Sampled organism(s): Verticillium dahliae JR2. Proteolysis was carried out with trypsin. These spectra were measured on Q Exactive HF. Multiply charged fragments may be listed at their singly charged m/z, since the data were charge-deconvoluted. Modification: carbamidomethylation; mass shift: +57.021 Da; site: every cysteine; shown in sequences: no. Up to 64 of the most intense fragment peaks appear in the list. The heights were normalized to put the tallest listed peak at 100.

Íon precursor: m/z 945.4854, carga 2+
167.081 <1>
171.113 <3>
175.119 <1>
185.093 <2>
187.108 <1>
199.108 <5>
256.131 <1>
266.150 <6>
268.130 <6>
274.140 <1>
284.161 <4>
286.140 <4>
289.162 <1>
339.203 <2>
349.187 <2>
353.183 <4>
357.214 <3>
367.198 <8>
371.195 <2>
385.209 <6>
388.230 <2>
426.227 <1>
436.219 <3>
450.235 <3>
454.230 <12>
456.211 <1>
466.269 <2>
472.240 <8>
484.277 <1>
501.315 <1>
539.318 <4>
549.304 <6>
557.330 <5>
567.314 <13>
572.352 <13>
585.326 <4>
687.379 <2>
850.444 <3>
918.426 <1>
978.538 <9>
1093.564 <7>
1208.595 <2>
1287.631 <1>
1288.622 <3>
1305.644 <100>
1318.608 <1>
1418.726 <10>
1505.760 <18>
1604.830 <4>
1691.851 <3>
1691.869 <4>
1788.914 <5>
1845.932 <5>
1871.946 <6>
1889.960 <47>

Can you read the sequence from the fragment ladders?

From precursor m/z 945.4854 and charge 2+, the neutral mass comes to 1888.956 Da.

y series from the C-terminal end, starting value H2O + H+ (19.018):
y1 175.119: +156.101 = R
y2 289.162: +114.043 = N
y3 388.230: +99.068 = V
y4 501.315: +113.085 = L/I
y5 572.352: +71.037 = A
y6 687.379: +115.027 = D
y7 850.444: +163.065 = Y
y8 978.538: +128.094 = K
y9 1093.564: +115.026 = D
y10 1208.595: +115.031 = D
y11 1305.644: +97.049 = P
y12 1418.726: +113.082 = L/I
y13 1505.760: +87.034 = S
y14 1604.830: +99.070 = V
y15 1691.851: +87.021 = S
y16 1788.914: +97.063 = P
MH+ - last y ion: 101.05 = T

Reading the b ions from the N-terminus, with a proton (1.007) as the start:
b2 199.108: +198.101 = a mass that would fit P + T
b3 286.140: +87.032 = S
b4 385.209: +99.069 = V
b5 472.240: +87.031 = S
b6 585.326: +113.086 = L/I
b? 1318.608: +733.282 = a gap of unknown composition

Match = TPSVSIPDDKYDALVNR, mass (calc.) = 1888.953 Da. These steps cannot tell L from I.

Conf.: 0.99
What each peak is: 175.119 y1, 289.162 y2, 388.230 y3, 501.315 y4, 572.352 y5, 687.379 y6, 850.444 y7, 978.538 y8, 1093.564 y9, 1208.595 y10, 1305.644 y11, 1418.726 y12, 1505.760 y13, 1604.830 y14, 1691.851 y15, 1788.914 y16, 199.108 b2, 286.140 b3, 385.209 b4, 472.240 b5, 585.326 b6, 1318.608 b12, 1287.631 y11-H2O, 1288.622 y11-NH3, 268.130 b3-H2O, 367.198 b4-H2O, 454.230 b5-H2O, 567.314 b6-H2O, 171.113 a2, 357.214 a4, 557.330 a6, 1889.960 precursor, 167.081 int PS-H2O, 185.093 int PS, 187.108 int SV, 256.131 int SVS-H2O, 266.150 int PSV-H2O, 274.140 int SVS, 284.161 int PSV, 371.195 int PSVS, 456.211 int PDDK, 484.277 int PSVSI